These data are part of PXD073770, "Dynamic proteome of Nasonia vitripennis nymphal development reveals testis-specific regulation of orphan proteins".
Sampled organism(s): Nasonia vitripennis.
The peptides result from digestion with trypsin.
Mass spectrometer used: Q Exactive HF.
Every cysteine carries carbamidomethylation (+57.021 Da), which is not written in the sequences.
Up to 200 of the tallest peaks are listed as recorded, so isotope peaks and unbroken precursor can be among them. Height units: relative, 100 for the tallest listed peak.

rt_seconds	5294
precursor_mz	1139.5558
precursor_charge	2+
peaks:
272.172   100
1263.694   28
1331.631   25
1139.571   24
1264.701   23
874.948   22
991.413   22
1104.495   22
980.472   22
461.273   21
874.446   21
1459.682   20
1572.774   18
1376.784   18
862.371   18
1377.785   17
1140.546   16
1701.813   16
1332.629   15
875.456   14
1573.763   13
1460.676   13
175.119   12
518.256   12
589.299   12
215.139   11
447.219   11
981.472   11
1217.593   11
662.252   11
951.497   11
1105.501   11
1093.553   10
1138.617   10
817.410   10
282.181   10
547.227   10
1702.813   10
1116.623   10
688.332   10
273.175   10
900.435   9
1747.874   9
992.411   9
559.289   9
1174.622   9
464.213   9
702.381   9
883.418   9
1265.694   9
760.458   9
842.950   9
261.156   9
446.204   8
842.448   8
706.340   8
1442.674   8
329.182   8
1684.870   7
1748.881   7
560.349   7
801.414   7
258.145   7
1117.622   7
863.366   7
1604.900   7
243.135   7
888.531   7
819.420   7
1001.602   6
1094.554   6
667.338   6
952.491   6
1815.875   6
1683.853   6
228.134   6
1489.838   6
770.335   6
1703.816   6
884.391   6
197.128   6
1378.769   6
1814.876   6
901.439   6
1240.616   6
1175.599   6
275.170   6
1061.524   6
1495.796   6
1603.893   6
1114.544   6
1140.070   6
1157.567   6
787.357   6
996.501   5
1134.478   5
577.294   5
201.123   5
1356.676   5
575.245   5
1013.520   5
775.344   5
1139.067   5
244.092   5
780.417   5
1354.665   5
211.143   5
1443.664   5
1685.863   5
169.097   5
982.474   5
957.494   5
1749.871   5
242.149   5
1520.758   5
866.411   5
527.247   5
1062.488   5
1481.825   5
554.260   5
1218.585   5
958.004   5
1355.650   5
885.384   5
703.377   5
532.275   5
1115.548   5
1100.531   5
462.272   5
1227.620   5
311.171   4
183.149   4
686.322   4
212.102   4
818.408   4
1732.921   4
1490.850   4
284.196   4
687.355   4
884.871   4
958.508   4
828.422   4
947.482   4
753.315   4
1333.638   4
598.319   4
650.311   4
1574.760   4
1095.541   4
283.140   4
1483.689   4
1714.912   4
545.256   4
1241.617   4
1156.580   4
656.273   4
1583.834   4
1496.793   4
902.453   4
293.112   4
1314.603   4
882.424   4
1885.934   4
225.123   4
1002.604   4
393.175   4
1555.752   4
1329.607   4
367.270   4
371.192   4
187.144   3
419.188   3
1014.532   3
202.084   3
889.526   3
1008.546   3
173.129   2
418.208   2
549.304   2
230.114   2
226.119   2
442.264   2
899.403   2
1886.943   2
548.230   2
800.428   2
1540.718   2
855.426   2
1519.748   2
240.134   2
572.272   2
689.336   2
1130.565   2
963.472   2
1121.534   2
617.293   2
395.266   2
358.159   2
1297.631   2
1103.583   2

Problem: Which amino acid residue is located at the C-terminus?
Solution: R = arginine.

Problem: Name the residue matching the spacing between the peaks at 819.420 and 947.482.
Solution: Observed 128.062, residue mass 128.059, matched to glutamine (Q).

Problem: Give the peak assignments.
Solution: y2 = 272.17, y11 = 1331.63, y8 = 991.41, y9 = 1104.50, y12 = 1459.68, y13 = 1572.77, y7 = 862.37, y14 = 1701.81, y11 iso1 = 1332.63, y12 iso1 = 1460.68, y1 = 175.12, int LE-CO = 215.14, y10 = 1217.59, y5 = 662.25, y9 iso1 = 1105.50, y4 = 547.23, y14 iso1 = 1702.81, b7-H2O = 688.33, y2 iso1 = 273.18, y8 iso1 = 992.41, b6-H2O = 559.29, b11 = 1174.62, b5 = 464.21, b5-H2O = 446.20, b7 = 706.34, y12-NH3 = 1442.67, b8-H2O = 801.41, y7 iso1 = 863.37, int LE = 243.14, b8 = 819.42, y15 iso1 = 1815.88, int NL = 228.13, y14 iso2 = 1703.82, y15 = 1814.88, b10 = 1061.52, b11-NH3 = 1157.57, b6 = 577.29, int SI = 201.12, y6 = 775.34, int LQ = 242.15, b3-H2O = 212.10, b9 = 947.48, y11 iso2 = 1333.64, b11-H2O = 1156.58, y11-NH3 = 1314.60, y16 = 1885.93, int LE-H2O = 225.12, b4 = 393.18, y13-NH3 = 1555.75, int ELQ = 371.19, int SI-CO = 173.13, a6 = 549.30, b3 = 230.11, y16 iso1 = 1886.94, y4 iso1 = 548.23, b7-H2O iso1 = 689.34, parent-H2O++ = 1130.57

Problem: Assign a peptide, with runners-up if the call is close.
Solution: AGTYALELQNLIESIDCDPR (prob. 99%)

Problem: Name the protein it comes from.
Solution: Signal recognition particle subunit SRP68 (100123460, A0A7M7GC05), residues 126 to 145.

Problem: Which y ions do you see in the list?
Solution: y1, y2, y4, y5, y6, y7, y8, y9, y10, y11, y12, y13, y14, y15 and y16.

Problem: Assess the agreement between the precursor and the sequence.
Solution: Taking 1139.5546 as the calculated m/z, the error equals +1.0 ppm.

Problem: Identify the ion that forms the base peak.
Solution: m/z 272.172 represents y2, namely the last 2 residues (PR), charge 1+.